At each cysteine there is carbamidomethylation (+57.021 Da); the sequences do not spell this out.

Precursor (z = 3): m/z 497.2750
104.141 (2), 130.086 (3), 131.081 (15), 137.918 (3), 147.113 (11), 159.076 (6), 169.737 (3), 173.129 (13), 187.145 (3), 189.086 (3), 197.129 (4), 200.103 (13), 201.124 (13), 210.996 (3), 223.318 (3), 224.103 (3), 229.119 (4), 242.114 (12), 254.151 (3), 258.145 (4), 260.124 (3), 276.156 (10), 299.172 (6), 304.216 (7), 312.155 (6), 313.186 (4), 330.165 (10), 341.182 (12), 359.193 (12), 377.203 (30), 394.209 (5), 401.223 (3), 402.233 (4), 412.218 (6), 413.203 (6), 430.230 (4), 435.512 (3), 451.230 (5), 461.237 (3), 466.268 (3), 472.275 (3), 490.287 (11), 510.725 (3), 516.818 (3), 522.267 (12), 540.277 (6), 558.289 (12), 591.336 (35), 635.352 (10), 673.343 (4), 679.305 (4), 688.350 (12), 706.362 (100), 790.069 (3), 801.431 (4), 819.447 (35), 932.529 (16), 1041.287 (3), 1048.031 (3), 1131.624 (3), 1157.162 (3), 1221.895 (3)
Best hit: ASTVAQIIDTLTEK, probability 99%
Modifications: none | Molecular formula: C64H112N16O24 | Intensity explained: 80% | Cleavages seen: 12 of 13 | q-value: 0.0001
Annotated peaks:
130.086  y1-NH3+
131.081  a2+
147.113  y1+
159.076  b2+
173.129  internal TV-CO
189.086  internal ST
200.103  internal AQ
201.124  internal TV
229.119  internal ID
242.114  b3-H2O+
258.145  y2-H2O+
260.124  b3+
276.156  y2+
299.172  internal VAQ
312.155  internal IDT-H2O
313.186  internal AQI
330.165  internal IDT
341.182  b4-H2O+
359.193  b4+
377.203  y3+
401.223  y7-H2O++
402.233  a5+
412.218  b5-H2O+
430.230  b5+
472.275  y4-H2O+
490.287  y4+
540.277  b6-H2O+
558.289  b6+
591.336  y5+
688.350  y6-H2O+
706.362  y6+
801.431  y7-H2O+
819.447  y7+
932.529  y8+
1131.624  y10+

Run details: This sample is of Synechocystis sp. PCC 6803 substr. GT-I origin. Sample details: strain: PCC 6803 substrain GT-I; material: cells; medium: BG-11; setting: turbidostat photobioreactor, artificial day-night light regime, 7% CO2. Enzymatic digestion was performed using trypsin. The mass spectrometer used was Q Exactive HF, with HCD as the fragmentation method.